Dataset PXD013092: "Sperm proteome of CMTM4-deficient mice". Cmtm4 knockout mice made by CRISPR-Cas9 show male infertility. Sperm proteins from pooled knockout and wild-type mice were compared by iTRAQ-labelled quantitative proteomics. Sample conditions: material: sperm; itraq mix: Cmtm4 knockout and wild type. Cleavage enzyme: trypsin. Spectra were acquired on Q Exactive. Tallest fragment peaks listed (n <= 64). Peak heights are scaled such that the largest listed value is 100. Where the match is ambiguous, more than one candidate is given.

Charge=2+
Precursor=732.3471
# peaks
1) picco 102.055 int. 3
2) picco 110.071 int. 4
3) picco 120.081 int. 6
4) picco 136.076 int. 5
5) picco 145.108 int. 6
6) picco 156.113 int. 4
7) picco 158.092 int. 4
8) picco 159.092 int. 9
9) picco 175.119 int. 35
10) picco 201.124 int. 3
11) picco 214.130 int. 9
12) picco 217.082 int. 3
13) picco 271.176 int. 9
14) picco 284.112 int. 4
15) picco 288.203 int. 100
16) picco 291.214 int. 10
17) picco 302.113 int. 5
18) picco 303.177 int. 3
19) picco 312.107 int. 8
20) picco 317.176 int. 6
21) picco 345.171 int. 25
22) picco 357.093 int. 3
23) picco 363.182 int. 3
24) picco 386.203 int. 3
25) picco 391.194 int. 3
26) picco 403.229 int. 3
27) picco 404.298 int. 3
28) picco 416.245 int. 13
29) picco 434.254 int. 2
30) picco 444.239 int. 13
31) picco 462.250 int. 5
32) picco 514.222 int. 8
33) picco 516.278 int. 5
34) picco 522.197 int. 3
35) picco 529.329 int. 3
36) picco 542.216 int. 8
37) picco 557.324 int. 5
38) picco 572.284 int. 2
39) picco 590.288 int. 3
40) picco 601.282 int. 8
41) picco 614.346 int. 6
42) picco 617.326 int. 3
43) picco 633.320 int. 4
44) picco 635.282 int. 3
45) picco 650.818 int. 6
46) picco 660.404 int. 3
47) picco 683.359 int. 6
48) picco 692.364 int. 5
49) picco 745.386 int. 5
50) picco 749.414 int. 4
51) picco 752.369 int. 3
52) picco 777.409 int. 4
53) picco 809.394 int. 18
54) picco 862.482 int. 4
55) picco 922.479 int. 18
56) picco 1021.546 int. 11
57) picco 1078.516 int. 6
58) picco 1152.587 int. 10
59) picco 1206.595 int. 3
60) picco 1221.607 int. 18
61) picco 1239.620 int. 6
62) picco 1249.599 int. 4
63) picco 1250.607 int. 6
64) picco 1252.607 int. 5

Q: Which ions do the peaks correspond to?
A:
* 175.12 = y1 +R
* 288.20 = y2 +I
* 403.23 = y3 +D
* 752.37 = y5 +YW
* 809.39 = y6 +G
* 922.48 = y7 +L
* 1021.55 = y8 +V
* 1152.59 = y9 +M
* 312.11 = b1 +(+144.10)-S(+79.97)
* 542.22 = b3 +MV
* 158.09 = y1-NH3
* 271.18 = y2-NH3
* 386.20 = y3-NH3
* 572.28 = y4-NH3
* 345.17 = b2-H3PO4
* 444.24 = b3-H3PO4
* 557.32 = b4-H3PO4
* 614.35 = b5-H3PO4
* 777.41 = b6-H3PO4
* 1078.52 = b8-H3PO4
* 284.11 = a1
* 514.22 = a3
* 683.36 = parent-H3PO4²⁺
* 302.11 = internal WD
* 522.20 = internal GYWD
* 136.08 = imm(Y)
* 159.09 = imm(W)
* 145.11 = tag ion

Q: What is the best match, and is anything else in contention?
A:
* (+144.10)-S(+79.97)MVLGYWDIR | very strong, 99%

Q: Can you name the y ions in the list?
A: y1, y2, y3, y5, y6, y7, y8 and y9.

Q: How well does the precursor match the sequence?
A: Error in ppm: -0.4 (calculated m/z 732.3474).

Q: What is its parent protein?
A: Glutathione S-transferase Mu 5 (Gstm5, P48774), residues 5 to 14.